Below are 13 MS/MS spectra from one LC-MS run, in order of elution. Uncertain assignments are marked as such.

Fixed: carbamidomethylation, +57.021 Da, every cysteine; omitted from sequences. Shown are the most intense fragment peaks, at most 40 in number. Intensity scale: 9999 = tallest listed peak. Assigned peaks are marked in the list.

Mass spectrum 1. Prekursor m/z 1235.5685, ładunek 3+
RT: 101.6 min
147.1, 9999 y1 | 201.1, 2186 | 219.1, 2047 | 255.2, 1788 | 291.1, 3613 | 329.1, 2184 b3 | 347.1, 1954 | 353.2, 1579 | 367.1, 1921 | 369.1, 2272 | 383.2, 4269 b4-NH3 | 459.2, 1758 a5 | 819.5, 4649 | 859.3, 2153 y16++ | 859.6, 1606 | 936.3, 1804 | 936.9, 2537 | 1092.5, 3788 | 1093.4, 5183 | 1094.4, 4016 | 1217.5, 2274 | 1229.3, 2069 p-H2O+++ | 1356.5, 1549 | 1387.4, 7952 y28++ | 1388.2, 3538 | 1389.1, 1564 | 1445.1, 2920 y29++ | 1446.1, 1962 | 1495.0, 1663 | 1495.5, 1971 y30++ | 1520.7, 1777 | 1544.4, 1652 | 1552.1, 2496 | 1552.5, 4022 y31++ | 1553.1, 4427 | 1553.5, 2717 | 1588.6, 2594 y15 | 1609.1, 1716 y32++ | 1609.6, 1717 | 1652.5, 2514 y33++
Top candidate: VNDASINTDPAASTSASAVDVKPAASCAETGFDM[+15.9949]STK picked at isotope +2
Estimated probability: 85%

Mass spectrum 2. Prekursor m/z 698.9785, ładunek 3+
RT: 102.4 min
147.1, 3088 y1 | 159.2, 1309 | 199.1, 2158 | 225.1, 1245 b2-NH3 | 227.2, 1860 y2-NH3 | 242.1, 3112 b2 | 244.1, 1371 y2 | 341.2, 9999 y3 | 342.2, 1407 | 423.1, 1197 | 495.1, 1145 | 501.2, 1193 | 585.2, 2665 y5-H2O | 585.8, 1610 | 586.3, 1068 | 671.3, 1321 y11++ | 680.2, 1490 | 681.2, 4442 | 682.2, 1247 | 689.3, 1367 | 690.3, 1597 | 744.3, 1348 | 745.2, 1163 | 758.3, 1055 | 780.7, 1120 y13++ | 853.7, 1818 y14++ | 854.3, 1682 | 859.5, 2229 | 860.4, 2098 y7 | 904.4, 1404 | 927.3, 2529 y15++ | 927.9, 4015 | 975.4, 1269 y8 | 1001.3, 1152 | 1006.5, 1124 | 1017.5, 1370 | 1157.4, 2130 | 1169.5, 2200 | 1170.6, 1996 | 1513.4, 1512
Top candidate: LQM[+15.9949]FFAN[+0.9840]NHDQEFDPPK
Estimated probability: 50%
Runners-up: LQM[+15.9949]FFANN[+0.9840]HDQEFDPPK (confidence 45%)
These differ only in where the modification sits.

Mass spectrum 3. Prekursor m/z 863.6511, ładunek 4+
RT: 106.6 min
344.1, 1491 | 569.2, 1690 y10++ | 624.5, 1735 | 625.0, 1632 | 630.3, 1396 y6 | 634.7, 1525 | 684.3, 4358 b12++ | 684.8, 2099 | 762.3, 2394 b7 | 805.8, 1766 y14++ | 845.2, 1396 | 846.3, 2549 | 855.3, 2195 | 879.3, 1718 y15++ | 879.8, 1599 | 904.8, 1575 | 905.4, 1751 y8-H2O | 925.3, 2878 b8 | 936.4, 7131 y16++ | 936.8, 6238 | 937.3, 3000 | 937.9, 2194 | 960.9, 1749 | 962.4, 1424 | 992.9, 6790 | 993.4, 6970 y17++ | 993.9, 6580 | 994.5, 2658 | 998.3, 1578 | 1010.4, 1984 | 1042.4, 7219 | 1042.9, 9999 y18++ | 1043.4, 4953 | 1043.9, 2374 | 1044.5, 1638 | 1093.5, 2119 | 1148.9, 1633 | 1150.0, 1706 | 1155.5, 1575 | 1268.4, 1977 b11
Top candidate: GPSYEDLYTQNVVINM[+15.9949]DDQDDVHRPSLEGK picked at isotope +1
Estimated probability: 90%

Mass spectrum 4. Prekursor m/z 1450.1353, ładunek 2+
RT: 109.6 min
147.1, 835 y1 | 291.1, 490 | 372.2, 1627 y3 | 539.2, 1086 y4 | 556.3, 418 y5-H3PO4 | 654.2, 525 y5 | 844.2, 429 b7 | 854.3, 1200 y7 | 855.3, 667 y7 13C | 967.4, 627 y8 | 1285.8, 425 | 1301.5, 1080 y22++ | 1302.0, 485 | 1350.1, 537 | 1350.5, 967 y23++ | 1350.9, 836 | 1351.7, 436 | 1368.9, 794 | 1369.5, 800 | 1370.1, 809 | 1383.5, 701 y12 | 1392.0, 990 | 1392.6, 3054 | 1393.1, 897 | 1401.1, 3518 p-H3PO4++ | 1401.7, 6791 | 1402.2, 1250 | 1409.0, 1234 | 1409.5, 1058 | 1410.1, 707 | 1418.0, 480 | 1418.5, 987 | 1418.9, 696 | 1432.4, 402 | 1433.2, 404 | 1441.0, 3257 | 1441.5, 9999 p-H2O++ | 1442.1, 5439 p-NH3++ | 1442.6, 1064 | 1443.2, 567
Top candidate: EAPKEECPEAM[+15.9949]EVETSVISIDS[+79.9663]PQK
Estimated probability: 85%

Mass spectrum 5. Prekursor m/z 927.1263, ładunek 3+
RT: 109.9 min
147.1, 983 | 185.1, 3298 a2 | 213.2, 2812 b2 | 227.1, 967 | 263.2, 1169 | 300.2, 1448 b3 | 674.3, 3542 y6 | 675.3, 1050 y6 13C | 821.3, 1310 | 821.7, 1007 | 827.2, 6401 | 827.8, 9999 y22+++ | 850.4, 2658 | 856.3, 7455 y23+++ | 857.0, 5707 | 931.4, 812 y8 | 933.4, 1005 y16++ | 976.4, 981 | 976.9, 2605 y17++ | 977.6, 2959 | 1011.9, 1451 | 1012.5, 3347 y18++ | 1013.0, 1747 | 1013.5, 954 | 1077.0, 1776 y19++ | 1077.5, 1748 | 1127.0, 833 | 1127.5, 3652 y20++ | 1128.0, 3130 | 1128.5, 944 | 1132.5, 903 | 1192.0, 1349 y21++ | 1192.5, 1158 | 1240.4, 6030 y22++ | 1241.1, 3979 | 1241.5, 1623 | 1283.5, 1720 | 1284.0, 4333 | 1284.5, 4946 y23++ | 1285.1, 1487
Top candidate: LVSPETEASEESLQ[+0.9840]FSLEKPTTAER
Estimated probability: 70%

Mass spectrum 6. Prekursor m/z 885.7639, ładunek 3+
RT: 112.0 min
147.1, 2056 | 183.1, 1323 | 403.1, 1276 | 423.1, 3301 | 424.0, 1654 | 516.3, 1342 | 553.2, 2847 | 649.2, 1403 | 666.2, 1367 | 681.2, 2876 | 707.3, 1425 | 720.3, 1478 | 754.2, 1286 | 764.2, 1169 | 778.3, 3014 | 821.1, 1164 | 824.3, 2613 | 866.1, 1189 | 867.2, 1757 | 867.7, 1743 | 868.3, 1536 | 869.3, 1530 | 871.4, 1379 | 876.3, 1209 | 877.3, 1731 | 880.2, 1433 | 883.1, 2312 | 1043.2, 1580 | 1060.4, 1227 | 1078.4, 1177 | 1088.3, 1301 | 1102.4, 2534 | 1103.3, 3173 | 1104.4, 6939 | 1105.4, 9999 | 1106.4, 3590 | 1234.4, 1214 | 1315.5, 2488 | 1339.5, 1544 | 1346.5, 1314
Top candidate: no confident match

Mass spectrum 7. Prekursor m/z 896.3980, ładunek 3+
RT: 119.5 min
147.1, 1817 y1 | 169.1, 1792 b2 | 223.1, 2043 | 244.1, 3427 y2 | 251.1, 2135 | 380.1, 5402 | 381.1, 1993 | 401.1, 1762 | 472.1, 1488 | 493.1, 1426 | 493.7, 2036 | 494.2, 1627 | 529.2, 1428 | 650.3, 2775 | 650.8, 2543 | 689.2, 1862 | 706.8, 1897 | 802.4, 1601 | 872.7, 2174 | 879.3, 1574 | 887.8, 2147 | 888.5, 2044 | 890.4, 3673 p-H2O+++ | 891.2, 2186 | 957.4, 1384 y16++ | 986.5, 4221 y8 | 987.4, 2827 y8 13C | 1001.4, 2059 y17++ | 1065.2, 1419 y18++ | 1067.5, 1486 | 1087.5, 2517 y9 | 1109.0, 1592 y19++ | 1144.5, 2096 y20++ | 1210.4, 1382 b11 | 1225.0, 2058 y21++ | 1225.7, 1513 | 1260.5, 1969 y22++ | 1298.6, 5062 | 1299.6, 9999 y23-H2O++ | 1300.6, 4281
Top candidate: APACASQ[+0.9840]SFCESSSETPFHFTLPK
Estimated probability: 80%

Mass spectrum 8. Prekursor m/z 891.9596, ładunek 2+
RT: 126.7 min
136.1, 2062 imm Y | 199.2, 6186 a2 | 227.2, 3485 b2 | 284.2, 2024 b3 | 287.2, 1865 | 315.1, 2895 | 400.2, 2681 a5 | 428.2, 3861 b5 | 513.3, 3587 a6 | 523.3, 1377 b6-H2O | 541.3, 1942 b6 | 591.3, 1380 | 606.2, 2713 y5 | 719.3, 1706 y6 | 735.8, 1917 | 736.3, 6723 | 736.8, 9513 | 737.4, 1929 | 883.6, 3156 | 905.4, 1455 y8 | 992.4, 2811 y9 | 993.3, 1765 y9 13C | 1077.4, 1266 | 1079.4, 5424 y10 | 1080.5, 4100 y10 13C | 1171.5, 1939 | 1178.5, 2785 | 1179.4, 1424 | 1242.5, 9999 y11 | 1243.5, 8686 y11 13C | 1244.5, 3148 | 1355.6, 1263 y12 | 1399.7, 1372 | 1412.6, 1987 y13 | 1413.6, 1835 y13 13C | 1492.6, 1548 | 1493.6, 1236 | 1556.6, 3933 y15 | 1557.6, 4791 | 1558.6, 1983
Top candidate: ILGSGIYSSSVLHGM[+15.9949]VF
Estimated probability: 99%

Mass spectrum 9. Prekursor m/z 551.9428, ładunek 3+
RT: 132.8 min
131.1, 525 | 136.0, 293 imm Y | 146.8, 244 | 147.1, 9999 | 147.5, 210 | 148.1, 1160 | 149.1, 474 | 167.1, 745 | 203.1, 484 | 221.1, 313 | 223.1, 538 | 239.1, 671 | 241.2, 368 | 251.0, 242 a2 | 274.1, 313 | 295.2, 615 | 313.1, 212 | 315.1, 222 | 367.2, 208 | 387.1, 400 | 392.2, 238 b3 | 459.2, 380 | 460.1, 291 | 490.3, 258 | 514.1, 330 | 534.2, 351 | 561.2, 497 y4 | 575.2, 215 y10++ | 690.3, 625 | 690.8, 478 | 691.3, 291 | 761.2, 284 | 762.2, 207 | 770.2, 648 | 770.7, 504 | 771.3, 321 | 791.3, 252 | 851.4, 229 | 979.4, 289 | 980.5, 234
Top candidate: N[+0.9840]YLLPAGYSLEEQR
Estimated probability: 40%

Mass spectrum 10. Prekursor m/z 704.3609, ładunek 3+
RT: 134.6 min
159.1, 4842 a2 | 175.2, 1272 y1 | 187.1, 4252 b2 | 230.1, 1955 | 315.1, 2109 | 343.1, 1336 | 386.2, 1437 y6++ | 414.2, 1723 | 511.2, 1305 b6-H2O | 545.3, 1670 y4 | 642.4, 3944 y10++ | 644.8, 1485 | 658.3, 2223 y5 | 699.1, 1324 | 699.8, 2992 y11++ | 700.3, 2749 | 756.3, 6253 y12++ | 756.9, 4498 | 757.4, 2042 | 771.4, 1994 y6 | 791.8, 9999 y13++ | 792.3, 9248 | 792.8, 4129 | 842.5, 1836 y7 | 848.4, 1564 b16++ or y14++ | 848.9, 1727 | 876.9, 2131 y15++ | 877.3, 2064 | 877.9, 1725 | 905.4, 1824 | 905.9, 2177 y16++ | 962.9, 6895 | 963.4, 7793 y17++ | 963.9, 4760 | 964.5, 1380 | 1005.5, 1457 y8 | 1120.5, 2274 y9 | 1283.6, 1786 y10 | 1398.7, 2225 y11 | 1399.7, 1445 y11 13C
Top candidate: GEN[+0.9840]GGLALDYDYALLELKR
Estimated probability: 85%

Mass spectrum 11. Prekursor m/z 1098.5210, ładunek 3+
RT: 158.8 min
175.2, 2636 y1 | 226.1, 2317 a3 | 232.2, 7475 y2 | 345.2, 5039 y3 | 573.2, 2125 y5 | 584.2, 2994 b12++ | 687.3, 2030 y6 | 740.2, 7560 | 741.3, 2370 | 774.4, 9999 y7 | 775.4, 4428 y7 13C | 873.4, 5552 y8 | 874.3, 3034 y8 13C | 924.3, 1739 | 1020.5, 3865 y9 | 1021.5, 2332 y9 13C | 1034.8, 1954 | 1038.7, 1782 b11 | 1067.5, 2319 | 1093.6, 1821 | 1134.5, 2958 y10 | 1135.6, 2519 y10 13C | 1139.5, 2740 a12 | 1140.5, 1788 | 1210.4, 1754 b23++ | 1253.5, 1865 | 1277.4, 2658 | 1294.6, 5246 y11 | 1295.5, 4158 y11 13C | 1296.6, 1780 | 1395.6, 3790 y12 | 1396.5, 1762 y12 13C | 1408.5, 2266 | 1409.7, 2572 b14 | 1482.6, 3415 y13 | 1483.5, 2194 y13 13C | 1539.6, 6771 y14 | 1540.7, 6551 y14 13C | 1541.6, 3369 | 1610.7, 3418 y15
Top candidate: GVPQ[+0.9840]GPGFPSLEELCLAGSTCNFVSNEVLGR picked at isotope +1
Estimated probability: 85%

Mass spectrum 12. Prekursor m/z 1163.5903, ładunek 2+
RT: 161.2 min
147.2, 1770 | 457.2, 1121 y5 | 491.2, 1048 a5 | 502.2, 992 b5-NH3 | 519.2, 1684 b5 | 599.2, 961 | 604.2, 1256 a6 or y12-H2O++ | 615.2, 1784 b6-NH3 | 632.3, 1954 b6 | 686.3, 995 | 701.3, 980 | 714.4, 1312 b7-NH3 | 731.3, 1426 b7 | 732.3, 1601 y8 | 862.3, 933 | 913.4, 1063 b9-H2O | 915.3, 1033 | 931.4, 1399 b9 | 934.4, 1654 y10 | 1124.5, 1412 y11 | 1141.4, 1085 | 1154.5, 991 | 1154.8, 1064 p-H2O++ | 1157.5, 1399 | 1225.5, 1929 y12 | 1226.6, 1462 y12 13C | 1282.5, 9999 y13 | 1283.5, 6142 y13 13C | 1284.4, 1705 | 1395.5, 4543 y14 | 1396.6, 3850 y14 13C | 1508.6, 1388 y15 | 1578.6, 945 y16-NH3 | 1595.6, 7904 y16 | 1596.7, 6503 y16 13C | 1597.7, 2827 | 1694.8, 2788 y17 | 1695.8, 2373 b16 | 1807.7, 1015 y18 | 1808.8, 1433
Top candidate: FSGNLLVSLLGTW[+3.9949]SDTSSGGPAR
Estimated probability: 90%

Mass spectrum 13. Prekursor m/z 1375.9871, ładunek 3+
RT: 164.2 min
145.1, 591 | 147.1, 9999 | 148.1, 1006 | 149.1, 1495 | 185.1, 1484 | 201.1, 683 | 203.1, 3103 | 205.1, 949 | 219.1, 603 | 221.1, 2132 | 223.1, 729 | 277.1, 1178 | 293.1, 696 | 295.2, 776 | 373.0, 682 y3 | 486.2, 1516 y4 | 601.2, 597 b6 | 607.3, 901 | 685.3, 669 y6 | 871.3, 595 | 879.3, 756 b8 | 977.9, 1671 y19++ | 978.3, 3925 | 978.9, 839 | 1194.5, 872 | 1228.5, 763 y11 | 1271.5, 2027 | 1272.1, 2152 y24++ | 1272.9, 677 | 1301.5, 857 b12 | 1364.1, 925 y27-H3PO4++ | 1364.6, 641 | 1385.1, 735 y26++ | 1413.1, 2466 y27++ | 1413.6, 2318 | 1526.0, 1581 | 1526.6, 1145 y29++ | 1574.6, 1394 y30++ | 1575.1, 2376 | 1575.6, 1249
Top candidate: DADEGIYDVPLLGPEPPS[+79.9663]PEPPVASSSTDLDTVAQLPTR
Estimated probability: 40%
Runners-up: DADEGIYDVPLLGPEPPSPEPPVASSSTDLDT[+79.9663]VAQLPTR (confidence 10%); DADEGIYDVPLLGPEPPSPEPPVASSS[+79.9663]TDLDTVAQLPTR (confidence 5%); DADEGIYDVPLLGPEPPSPEPPVASS[+79.9663]STDLDTVAQLPTR (confidence 5%)
These differ only in where the modification sits.

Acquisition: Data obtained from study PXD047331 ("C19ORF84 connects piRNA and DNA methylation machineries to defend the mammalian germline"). The biological material was derived from Mus musculus. The digest was prepared with trypsin. Note that the data were acquired on Orbitrap Fusion Lumos with HCD fragmentation. Fragment tolerance: 0.5 m/z.